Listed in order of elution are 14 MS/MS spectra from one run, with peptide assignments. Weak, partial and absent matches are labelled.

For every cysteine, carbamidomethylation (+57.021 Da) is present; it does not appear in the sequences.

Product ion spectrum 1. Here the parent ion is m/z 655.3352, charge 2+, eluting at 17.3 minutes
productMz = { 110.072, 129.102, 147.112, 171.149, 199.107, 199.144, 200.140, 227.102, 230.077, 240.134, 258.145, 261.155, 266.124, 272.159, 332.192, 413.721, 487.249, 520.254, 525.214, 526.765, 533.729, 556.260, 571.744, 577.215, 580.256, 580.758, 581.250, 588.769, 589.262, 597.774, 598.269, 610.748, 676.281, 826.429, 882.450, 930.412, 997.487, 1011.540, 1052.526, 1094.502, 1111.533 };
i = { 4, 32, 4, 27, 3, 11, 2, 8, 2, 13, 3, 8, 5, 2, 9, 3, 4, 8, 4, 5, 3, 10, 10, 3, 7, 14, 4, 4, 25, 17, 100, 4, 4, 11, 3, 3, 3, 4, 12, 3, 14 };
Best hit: KEPEPELPENK
Confidence: strong, 85%
Protein match: Stress-induced-phosphoprotein 1 (PSYICH_LOCUS12212, A0A9P0D9B6)
Neutral mass: 1308.656 Da
Identified fragments:
129.102	y1-H2O
147.112	y1
240.134	b2-H2O
258.145	b2
261.155	y2
413.721	y7^2+
487.249	y4
526.765	y9^2+
826.429	y7
1052.526	y9

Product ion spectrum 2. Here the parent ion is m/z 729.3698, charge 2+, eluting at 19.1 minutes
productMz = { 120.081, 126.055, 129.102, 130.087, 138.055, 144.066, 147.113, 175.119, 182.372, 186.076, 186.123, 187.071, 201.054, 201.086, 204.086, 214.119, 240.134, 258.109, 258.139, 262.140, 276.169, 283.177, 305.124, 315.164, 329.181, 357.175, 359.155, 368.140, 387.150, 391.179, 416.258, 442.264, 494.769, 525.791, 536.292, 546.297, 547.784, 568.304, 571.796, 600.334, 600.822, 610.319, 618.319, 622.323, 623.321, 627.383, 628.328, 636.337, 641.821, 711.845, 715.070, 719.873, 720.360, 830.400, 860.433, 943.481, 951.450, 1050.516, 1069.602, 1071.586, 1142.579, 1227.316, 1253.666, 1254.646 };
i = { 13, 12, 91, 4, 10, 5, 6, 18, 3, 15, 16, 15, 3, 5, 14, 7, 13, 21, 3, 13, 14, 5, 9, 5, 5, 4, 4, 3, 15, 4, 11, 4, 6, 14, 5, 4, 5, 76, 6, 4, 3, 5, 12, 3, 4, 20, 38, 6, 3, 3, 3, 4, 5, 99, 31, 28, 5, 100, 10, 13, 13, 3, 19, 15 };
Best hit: GEAEKLPDSDIQR
Confidence: strong, 90%
Protein match: Talin-2 (PSYICH_LOCUS14856, A0A9P0D632)
Neutral mass: 1456.725 Da
Identified fragments:
175.119	y1
187.071	b2
258.109	b3
329.181	internal AEK
357.175	internal DIQ
359.155	a4
387.150	b4
416.258	y3
442.264	internal AEKL
536.292	y9^2+
600.334	a6
600.822	y10^2+
610.319	b6-H2O
618.319	y5
628.328	b6
636.337	y11^2+
720.360	precursor-H2O^2+
830.400	y7
943.481	y8
1071.586	y9
1254.646	y11-NH3

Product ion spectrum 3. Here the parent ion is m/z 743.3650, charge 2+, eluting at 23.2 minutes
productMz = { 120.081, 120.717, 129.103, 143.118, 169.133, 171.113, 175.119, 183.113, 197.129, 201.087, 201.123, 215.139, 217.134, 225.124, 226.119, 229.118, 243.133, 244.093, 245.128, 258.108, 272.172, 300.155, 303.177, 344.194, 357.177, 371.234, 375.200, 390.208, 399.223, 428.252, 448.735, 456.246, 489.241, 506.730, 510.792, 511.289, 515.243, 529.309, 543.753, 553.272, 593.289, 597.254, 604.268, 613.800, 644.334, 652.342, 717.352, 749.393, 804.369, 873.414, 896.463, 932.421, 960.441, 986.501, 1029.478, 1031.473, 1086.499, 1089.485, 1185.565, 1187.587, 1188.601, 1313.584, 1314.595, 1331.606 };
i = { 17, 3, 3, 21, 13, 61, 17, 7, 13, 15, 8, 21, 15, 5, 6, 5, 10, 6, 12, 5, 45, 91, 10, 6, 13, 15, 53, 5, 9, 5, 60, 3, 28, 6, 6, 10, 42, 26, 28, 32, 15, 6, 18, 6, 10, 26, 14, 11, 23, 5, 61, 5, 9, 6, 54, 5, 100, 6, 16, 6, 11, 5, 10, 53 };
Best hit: no reliable match
Neutral mass: 1484.715 Da

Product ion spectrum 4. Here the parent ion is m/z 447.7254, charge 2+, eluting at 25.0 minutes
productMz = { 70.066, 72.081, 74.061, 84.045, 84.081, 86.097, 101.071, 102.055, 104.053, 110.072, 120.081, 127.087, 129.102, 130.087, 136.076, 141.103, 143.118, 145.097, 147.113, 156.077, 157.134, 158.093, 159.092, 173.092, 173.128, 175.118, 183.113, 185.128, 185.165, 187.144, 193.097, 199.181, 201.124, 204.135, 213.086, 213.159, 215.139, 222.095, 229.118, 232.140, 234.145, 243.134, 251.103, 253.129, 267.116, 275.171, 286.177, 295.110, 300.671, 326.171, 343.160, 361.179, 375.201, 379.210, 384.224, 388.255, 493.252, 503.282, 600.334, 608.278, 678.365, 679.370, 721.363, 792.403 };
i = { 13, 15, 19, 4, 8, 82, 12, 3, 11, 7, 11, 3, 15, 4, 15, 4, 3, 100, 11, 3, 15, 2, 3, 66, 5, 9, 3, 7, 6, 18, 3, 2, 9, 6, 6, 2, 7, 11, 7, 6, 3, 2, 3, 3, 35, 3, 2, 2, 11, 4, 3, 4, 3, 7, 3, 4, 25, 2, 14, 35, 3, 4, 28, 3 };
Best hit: MYPDIAGK
Confidence: strong, 90%
Protein match: Polyadenylate-binding protein (PSYICH_LOCUS9933, A0A9P0GGU6)
Neutral mass: 893.436 Da
Identified fragments:
70.066	imm. P
84.081	imm. K-NH3
86.097	imm. L/I
104.053	imm. M
129.102	y1-H2O
130.087	y1-NH3
136.076	imm. Y
147.113	y1
204.135	y2
267.116	a2
275.171	y3
295.110	b2
300.671	y6^2+
326.171	internal PDI
388.255	y4
503.282	y5
600.334	y6

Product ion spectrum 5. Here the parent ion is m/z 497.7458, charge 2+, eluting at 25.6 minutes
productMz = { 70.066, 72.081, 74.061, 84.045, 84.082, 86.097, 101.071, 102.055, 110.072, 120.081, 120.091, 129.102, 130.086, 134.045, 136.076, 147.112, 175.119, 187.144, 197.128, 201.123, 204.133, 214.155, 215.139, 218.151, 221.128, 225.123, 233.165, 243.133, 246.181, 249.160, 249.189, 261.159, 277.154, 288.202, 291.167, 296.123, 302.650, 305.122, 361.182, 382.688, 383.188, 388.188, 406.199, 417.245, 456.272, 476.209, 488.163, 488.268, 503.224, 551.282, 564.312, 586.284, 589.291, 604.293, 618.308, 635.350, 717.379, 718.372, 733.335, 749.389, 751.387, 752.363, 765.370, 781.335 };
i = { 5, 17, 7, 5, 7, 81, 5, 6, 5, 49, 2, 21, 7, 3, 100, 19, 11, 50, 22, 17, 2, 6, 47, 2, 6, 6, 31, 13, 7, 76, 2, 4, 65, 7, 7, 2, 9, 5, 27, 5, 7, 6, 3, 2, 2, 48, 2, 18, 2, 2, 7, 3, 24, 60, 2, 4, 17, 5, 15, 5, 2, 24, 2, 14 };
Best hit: ELYIDGER
Confidence: moderate, 70%
Neutral mass: 993.477 Da
Identified fragments:
84.045	imm. E-H2O
86.097	imm. L/I
102.055	a1
136.076	imm. Y
175.119	y1
215.139	a2
225.123	b2-H2O
243.133	b2
361.182	y3
388.188	b3-H2O
406.199	b3
476.209	y4
589.291	y5
752.363	y6

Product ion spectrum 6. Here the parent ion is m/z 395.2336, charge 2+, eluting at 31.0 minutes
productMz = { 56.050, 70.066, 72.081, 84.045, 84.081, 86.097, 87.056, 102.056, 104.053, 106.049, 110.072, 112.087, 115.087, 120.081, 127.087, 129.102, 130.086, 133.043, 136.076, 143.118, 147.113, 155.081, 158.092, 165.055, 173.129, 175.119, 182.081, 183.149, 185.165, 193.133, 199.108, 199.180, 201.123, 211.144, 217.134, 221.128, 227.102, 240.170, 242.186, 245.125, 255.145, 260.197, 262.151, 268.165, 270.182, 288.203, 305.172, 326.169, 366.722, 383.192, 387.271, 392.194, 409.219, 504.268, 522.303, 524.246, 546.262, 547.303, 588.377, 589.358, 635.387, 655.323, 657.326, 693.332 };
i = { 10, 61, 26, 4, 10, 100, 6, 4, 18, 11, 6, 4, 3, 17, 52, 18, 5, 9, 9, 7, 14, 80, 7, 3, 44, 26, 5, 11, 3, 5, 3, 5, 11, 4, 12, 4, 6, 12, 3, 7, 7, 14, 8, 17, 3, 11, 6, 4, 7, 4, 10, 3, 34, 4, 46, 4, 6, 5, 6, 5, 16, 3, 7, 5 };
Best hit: GPILFSR
Confidence: very strong, 98%
Protein match: Uncharacterized protein (PSYICH_LOCUS6792, A0A9P0CPZ3)
Neutral mass: 788.453 Da
Identified fragments:
70.066	imm. P
86.097	imm. L/I
112.087	imm. R-NH3
120.081	imm. F
127.087	a2
155.081	b2
158.092	y1-NH3
175.119	y1
183.149	internal PI-CO
211.144	internal PI
240.170	a3
245.125	y2-NH3
262.151	y2
268.165	b3
366.722	y6^2+
392.194	y3-NH3
409.219	y3
522.303	y4
635.387	y5

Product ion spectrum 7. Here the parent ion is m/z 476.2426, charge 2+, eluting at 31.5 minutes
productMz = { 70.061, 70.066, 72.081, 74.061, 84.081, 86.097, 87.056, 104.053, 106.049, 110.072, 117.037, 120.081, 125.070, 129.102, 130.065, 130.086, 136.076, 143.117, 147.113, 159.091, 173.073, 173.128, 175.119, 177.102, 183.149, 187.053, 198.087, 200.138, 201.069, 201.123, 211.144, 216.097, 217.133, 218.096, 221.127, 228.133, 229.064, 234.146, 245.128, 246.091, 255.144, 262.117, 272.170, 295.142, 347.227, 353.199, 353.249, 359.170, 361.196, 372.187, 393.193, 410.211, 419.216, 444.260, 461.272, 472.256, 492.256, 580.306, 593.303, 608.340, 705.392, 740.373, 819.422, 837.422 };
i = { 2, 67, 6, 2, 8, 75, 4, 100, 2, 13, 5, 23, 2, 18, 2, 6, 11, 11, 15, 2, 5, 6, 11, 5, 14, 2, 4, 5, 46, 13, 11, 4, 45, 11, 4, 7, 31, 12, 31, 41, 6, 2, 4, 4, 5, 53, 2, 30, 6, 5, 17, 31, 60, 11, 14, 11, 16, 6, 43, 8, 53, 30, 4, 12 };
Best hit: none found
Neutral mass: 950.471 Da

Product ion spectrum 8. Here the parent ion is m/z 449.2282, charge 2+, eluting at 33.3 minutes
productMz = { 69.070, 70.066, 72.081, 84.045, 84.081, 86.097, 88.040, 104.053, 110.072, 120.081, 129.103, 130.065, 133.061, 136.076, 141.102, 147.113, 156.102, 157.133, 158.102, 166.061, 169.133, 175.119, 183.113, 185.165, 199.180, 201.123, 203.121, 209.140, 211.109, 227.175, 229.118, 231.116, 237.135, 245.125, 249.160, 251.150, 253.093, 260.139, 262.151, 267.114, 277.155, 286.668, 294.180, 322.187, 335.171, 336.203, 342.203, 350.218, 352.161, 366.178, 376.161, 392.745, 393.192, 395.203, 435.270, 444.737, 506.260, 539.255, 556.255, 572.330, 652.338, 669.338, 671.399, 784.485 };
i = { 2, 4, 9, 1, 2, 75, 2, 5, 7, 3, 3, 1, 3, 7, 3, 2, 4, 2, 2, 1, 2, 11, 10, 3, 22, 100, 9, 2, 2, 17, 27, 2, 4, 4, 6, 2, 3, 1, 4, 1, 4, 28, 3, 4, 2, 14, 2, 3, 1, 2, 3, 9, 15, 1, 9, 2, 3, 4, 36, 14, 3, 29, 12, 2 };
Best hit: unknown
Neutral mass: 896.442 Da

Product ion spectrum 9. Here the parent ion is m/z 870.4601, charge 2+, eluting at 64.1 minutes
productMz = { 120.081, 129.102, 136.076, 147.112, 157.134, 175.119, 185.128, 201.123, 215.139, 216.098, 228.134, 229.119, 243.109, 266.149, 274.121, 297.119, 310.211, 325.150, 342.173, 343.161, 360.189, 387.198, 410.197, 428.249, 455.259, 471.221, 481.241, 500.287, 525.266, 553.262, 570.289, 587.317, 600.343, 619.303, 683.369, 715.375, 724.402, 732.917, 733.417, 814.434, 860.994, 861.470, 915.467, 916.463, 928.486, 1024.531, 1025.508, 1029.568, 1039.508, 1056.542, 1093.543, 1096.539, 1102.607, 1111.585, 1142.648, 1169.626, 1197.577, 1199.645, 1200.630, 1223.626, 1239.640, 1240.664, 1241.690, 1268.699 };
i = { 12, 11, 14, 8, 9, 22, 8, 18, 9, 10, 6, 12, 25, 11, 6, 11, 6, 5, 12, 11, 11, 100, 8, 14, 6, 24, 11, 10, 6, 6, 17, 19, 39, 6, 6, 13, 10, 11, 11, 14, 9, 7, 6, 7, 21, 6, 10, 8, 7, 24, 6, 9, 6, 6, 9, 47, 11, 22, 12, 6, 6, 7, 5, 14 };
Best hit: unassigned
Neutral mass: 1738.906 Da

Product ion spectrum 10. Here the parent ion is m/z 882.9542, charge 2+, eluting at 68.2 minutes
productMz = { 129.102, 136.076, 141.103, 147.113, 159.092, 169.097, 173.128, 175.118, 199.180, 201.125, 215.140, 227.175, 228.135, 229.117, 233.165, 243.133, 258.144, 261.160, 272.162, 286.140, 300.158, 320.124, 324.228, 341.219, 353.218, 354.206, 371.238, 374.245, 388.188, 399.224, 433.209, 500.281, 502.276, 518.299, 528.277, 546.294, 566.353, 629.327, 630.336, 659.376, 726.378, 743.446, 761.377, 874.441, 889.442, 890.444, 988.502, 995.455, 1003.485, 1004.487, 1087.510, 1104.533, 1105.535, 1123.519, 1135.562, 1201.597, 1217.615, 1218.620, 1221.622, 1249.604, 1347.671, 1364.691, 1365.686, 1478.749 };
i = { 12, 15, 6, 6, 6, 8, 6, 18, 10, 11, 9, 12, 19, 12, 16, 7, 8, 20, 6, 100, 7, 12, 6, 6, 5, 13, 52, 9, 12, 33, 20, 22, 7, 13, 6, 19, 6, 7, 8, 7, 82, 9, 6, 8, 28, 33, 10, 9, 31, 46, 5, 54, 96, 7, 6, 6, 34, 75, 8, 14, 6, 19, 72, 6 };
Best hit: LASMLNFNLQQLCGR
Confidence: moderate, 70%
Neutral mass: 1763.894 Da
Identified fragments:
175.118	y1
272.162	b3
630.336	b6
761.377	y6
874.441	y7
988.502	y8
1135.562	y9
1249.604	y10

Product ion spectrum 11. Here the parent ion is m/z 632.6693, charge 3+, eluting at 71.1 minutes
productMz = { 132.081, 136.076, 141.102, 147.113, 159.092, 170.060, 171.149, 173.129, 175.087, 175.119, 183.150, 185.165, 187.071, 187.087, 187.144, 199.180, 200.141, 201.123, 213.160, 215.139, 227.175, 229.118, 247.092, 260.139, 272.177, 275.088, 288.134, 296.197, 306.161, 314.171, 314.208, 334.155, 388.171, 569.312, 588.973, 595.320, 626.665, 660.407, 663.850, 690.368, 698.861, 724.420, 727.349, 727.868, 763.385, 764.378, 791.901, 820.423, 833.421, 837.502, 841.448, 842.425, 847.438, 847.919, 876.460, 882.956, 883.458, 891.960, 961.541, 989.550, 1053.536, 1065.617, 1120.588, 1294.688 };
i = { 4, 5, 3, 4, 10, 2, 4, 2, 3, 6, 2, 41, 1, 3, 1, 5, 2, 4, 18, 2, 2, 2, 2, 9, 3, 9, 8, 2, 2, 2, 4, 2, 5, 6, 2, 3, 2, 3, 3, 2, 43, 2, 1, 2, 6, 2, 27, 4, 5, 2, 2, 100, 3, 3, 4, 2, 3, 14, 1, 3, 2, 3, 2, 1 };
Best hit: IVTWMQSWIRGYLSR
Confidence: very strong, 98%
Protein match: Myosin heavy chain, muscle (PSYICH_LOCUS1747, A0A9P0CBR1)
Neutral mass: 1894.986 Da
Identified fragments:
136.076	imm. Y
159.092	imm. W
173.129	internal VT-CO
175.119	y1
185.165	a2
201.123	internal VT
213.160	b2
260.139	internal TW-CO
288.134	internal TW
296.197	b3-H2O
314.208	b3
569.312	y9^2+
595.320	y5
626.665	precursor-H2O^3+
698.861	y11^2+
791.901	y12^2+
833.421	y13-H2O^2+
842.425	y13^2+
882.956	y14-H2O^2+
883.458	y14-H2O^2+ 13C
891.960	y14^2+
1120.588	y9-NH3

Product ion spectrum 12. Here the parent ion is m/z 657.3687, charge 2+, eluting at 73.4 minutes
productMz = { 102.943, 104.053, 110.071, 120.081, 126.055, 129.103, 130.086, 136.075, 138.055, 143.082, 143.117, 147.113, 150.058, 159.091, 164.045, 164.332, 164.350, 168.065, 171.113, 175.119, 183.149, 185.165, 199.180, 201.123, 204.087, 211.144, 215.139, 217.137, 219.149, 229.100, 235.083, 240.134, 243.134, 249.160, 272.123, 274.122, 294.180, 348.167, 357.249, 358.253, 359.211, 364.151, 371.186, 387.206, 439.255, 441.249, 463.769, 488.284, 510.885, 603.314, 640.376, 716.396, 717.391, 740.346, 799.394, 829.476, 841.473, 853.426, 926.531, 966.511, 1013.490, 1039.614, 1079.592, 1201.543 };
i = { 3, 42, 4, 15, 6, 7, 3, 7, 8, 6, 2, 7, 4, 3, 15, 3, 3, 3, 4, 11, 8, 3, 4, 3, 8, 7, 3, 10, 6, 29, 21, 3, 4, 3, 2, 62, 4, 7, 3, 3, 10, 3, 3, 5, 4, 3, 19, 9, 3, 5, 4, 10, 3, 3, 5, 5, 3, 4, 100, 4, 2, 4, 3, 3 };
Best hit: no peptide assigned
Neutral mass: 1312.723 Da

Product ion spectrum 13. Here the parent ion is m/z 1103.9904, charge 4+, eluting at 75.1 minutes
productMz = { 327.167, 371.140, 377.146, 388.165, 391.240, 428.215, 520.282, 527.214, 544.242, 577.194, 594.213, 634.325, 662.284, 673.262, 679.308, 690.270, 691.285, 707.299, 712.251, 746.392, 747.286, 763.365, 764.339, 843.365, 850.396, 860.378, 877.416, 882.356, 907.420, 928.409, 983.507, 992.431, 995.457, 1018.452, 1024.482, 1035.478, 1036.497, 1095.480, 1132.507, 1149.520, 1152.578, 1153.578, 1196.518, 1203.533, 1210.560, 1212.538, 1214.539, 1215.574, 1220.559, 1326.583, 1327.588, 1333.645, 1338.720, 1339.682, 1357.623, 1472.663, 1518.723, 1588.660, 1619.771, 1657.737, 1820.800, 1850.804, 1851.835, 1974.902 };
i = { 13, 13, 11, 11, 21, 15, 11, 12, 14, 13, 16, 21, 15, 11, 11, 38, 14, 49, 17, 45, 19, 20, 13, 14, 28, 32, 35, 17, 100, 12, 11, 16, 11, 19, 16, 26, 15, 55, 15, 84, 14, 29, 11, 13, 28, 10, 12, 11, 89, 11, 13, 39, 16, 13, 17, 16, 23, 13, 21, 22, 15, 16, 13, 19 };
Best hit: none found
Neutral mass: 4411.932 Da

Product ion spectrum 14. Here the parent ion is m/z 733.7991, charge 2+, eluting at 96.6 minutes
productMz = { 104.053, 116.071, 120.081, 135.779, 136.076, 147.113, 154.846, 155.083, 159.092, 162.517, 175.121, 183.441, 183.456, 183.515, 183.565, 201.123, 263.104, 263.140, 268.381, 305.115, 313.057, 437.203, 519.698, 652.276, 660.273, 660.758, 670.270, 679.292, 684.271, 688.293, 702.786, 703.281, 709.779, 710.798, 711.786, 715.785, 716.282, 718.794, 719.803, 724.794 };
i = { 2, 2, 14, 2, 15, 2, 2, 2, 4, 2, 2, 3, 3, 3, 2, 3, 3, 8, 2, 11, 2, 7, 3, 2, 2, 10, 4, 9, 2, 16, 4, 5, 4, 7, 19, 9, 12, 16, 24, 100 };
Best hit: no peptide assigned
Neutral mass: 1465.584 Da

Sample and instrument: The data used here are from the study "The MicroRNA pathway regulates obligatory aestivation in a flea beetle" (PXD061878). Derived from Psylliodes chrysocephalus. The digestion used trypsin. Instrument used: Q Exactive. Fragmentation used: HCD.